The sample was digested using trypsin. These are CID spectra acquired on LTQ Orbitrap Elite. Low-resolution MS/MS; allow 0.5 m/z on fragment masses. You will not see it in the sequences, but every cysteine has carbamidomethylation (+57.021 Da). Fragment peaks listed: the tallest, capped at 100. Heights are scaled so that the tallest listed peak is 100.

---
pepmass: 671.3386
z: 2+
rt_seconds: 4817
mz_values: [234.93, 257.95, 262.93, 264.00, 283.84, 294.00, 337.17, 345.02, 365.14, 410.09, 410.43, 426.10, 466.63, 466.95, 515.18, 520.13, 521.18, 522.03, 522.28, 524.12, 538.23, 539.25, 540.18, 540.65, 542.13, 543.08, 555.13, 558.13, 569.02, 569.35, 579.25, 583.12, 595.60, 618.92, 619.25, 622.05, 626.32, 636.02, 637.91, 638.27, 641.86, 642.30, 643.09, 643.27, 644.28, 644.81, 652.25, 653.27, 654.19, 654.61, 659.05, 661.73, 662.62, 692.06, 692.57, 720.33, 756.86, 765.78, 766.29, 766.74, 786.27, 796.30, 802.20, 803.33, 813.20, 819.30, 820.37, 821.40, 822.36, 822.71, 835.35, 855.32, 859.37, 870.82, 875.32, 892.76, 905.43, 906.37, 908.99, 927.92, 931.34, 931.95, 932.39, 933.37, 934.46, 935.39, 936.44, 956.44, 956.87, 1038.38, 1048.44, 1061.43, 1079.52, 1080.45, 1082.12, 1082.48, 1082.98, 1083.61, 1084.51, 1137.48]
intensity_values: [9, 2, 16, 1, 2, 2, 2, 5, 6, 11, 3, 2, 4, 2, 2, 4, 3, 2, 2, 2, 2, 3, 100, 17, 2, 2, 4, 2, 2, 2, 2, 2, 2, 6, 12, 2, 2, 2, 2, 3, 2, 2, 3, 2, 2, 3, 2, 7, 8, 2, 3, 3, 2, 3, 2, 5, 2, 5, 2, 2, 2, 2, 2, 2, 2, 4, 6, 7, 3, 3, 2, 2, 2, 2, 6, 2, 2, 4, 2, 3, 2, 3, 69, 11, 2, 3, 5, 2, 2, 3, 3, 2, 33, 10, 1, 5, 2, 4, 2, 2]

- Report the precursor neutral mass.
  1340.663 Da [(m/z − 1.00728) × 2].

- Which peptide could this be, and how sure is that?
  YVFPDPVTEFK
ID confidence: highly likely

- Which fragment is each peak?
  * 234.93 = a2+
* 262.93 = b2+
* 410.09 = b3+
* 466.63 = y8++
* 540.18 = y9++
* 720.33 = y6+
* 835.35 = y7+
* 932.39 = y8+
* 933.37 = y8+ iso1
* 1048.44 = b9+
* 1079.52 = y9+
* 1080.45 = y9+ iso1